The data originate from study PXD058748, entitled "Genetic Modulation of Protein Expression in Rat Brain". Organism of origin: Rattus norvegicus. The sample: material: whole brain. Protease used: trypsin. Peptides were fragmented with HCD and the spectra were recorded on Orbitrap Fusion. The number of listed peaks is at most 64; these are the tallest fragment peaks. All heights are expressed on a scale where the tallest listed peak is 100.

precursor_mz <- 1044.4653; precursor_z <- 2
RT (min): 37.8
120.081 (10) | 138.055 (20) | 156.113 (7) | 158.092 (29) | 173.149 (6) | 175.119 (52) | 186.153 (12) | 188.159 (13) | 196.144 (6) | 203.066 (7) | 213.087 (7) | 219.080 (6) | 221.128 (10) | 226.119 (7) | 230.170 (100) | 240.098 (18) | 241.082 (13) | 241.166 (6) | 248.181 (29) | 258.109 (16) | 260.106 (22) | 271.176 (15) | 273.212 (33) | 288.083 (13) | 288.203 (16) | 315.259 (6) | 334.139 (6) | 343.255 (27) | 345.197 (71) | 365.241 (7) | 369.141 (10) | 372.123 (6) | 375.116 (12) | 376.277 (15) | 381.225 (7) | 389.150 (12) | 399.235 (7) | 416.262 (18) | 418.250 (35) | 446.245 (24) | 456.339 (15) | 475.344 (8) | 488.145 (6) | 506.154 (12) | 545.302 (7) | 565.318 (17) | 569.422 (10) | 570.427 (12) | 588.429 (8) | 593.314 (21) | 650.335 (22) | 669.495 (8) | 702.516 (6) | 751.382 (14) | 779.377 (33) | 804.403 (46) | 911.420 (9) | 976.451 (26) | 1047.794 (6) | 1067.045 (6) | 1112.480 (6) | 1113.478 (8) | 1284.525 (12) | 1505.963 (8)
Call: (tmt)-DTFGEMSDGDMQEQLR
Confidence: 99%
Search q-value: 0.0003; From protein: Matrix remodeling associated 7 (Mxra7, A0A8I6GB26); Protein's organism: Rattus norvegicus; Order taken from the database: M6-D8, G9-D10, M11-Q12
Peak labels:
120.081 (10) "F immonium" | 138.055 (20) "?" | 156.113 (7) "?" | 158.092 (29) "y1-NH3" | 173.149 (6) "?" | 175.119 (52) "y1" | 186.153 (12) "?" | 188.159 (13) "?" | 196.144 (6) "?" | 203.066 (7) "int(SD)" | 213.087 (7) "?" | 219.080 (6) "int(MS)" | 221.128 (10) "?" | 226.119 (7) "?" | 230.170 (100) "cleaved tag" | 240.098 (18) "int(QE-H2O)" | 241.082 (13) "?" | 241.166 (6) "?" | 248.181 (29) "?" | 258.109 (16) "int(QE)" | 260.106 (22) "int(MQ)" | 271.176 (15) "y2-NH3" | 273.212 (33) "?" | 288.083 (13) "int(DGD)" | 288.203 (16) "y2" | 315.259 (6) "?" | 334.139 (6) "int(FGE)" | 343.255 (27) "?" | 345.197 (71) "b1" | 365.241 (7) "?" | 369.141 (10) "?" | 372.123 (6) "?" | 375.116 (12) "int(SDGD)" | 376.277 (15) "?" | 381.225 (7) "?" | 389.150 (12) "int(MQE)" | 399.235 (7) "y3-NH3" | 416.262 (18) "y3" | 418.250 (35) "a2" | 446.245 (24) "b2" | 456.339 (15) "?" | 475.344 (8) "?" | 488.145 (6) "?" | 506.154 (12) "?" | 545.302 (7) "y4" | 565.318 (17) "a3" | 569.422 (10) "?" | 570.427 (12) "?" | 588.429 (8) "?" | 593.314 (21) "b3" | 650.335 (22) "b4" | 669.495 (8) "?" | 702.516 (6) "?" | 751.382 (14) "a5" | 779.377 (33) "b5" | 804.403 (46) "y6" | 911.420 (9) "?" | 976.451 (26) "y8" | 1047.794 (6) "?" | 1067.045 (6) "?" | 1112.480 (6) "b8" | 1113.478 (8) "b8 iso1" | 1284.525 (12) "b10" | 1505.963 (8) "?"